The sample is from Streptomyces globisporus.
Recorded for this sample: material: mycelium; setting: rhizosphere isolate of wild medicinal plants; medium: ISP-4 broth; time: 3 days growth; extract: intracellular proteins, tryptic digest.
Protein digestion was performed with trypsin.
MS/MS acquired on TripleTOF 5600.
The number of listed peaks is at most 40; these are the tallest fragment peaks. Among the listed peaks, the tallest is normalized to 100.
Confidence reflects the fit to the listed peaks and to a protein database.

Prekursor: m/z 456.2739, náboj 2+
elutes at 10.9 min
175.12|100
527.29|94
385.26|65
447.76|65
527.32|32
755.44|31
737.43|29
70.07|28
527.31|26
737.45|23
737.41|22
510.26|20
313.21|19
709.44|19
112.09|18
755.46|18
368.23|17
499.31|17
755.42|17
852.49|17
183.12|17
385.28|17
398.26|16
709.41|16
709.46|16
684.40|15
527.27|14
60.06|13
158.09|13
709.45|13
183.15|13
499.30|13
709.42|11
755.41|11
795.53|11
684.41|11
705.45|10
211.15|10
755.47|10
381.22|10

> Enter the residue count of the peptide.
A total of 8 residues.

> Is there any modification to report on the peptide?
No, nothing to report.

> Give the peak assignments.
immonium P = 70.07; y1-NH3 = 158.09; y1 = 175.12; y3-NH3 = 368.23; b4-NH3 = 381.22; y3 = 385.26; b4 = 398.26; p-NH3^2 = 447.76; a5 = 499.30; b5-NH3 = 510.26; b5 = 527.29; y6 = 684.41; a7 = 709.44; b7 = 737.43; y7 = 755.44

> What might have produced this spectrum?
RAAVEPLR
Reliability: 99%